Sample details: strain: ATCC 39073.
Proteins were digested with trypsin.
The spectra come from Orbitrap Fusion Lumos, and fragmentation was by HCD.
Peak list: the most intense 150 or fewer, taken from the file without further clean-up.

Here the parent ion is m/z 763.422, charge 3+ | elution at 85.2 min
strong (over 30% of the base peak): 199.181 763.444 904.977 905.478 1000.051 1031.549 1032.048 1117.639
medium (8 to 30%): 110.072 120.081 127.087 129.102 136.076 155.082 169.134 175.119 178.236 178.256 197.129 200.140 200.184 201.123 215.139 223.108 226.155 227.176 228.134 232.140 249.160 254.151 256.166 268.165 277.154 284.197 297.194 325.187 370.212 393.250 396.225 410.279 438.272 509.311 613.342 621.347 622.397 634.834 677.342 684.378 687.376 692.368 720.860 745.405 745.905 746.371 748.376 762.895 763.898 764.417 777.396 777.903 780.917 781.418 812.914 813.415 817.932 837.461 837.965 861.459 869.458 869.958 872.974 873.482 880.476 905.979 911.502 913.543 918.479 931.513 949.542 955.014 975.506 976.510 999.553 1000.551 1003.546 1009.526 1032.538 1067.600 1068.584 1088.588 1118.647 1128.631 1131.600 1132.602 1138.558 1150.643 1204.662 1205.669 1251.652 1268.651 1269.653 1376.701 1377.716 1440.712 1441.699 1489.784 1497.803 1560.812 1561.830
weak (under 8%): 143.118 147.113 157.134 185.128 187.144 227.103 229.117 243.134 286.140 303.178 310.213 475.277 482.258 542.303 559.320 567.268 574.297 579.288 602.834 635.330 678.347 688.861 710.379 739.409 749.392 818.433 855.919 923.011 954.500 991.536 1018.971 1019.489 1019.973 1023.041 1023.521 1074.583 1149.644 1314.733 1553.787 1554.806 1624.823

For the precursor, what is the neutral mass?
It comes to 2287.244 Da, via (m/z − 1.00728) × 3.

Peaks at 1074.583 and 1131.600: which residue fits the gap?
The spacing of 57.017 matches glycine (G), whose residue mass is 57.021.

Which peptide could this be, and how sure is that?
1. IIGPVALAIGDHGVNIAAM(ox)QVGR (prob. 99%)

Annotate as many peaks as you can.
199.181: a2, 1032.048: y21 2+ isotope, 1031.549: y21 2+, 1000.051: y21-CH4SO 2+ isotope, 904.977: y18 2+, 905.478: y18 2+ isotope, 812.914: y16 2+, 227.176: b2, 999.553: y21-CH4SO 2+, 1376.701: y14-CH4SO, 873.482: y18-CH4SO 2+ isotope, 813.415: y16 2+ isotope, 325.187: int GPVA, 869.958: y17 2+ isotope, 1067.600: y11-CH4SO, 911.502: y9-CH4SO, 1440.712: y14, 1131.600: y11, 869.458: y17 2+, 748.376: y7, 232.140: y2, 872.974: y18-CH4SO 2+, 254.151: int GPV, 684.378: y7-CH4SO, 777.396: y15 2+, 175.119: y1, 268.165: int IGP, 975.506: y9, 781.418: y16-CH4SO 2+ isotope, 1132.602: y11 isotope, 777.903: y15 2+ isotope, 1000.551: y21-CH4SO 2+ 2nd isotope, 1377.716: y14-CH4SO isotope, 1204.662: y12-CH4SO, 837.461: y17-CH4SO 2+, 1268.651: y12, 110.072: H immonium, 780.917: y16-CH4SO 2+, 1489.784: y15-CH4SO, 677.342: y6, 720.860: y14 2+, 613.342: y6-CH4SO, 976.510: y9 isotope, 837.965: y17-CH4SO 2+ isotope, 905.979: y18 2+ 2nd isotope, 634.834: y12 2+, 256.166: int ALA, 1269.653: y12 isotope, 370.212: int NIAA, 200.184: a2 isotope, 284.197: b3, 1205.669: y12-CH4SO isotope, 861.459: y8, 635.330: y12 2+ isotope, 1553.787: y15, 1624.823: y16, 542.303: y5-CH4SO, 688.861: y14-CH4SO 2+, 602.834: y12-CH4SO 2+, 1023.041: y21-NH3 2+, 678.347: y6 isotope, 286.140: int IGD, 1074.583: y10
Likely co-fragmented peptide: YLIEEGIEVTSFK [z=2] - 147.113: y1, 277.154: b2, 482.258: y4, 818.433: b7, 880.476: y8, 1009.526: y9, 1138.558: y10, 1251.652: y11